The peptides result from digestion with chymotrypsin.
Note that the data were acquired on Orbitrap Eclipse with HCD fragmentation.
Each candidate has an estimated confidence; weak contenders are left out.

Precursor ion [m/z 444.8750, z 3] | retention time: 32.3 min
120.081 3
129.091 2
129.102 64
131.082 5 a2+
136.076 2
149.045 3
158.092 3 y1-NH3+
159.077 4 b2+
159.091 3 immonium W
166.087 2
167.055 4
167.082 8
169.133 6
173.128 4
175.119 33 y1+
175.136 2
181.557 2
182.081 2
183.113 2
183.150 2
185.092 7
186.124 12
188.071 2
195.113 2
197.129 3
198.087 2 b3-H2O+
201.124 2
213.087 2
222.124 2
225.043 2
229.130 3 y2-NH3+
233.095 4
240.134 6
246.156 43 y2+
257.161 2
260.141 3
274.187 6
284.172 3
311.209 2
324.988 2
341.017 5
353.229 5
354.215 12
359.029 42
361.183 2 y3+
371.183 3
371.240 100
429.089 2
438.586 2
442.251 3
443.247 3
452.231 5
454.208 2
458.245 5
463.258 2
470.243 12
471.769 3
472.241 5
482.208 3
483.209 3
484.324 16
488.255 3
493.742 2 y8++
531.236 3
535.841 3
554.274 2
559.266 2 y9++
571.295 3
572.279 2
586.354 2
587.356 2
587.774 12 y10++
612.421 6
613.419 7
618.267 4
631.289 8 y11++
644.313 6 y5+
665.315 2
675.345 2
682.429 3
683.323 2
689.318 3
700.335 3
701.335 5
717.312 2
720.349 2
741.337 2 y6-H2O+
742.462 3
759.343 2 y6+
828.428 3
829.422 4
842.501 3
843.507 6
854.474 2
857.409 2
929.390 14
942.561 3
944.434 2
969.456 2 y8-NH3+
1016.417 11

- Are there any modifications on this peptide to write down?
  No modifications to list.

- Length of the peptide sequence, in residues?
  Length: 12 residues.

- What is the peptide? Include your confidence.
  - ASGMARDWPDAR (0.99)